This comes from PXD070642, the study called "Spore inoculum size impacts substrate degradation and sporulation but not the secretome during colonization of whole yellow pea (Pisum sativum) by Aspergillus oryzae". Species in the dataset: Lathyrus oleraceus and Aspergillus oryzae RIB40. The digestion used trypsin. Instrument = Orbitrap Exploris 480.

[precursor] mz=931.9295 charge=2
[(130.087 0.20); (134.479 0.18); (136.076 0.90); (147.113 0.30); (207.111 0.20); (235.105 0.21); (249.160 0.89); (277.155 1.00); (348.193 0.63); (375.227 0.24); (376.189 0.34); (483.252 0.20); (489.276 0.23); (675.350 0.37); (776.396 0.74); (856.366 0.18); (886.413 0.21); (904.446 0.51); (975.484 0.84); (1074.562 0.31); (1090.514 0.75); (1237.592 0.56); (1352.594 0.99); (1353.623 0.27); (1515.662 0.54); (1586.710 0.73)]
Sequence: IYAYDFDAQTGEISNR - high
Precursor error: -2.0 ppm
Share of listed intensity explained: 80%
Backbone bonds with an ion: 11 of 15
From protein: DNA, SC023 (AO090023000696, Q2UGV4)
Protein positions: 191-206
Observed mass: 1861.844 Da
Residues the ladder does not order: I1-Y2, G11-E12, S14-R16
Interpreted peaks: {"y3": 376.189, "y4": 489.276, "y6": 675.350, "y7": 776.396, "y8": 904.446, "y9": 975.484, "y10": 1090.514, "y11": 1237.592, "y12": 1352.594, "y13": 1515.662, "y14": 1586.710, "b2": 277.155, "b3": 348.193, "a2": 249.160, "imm Y": 136.076}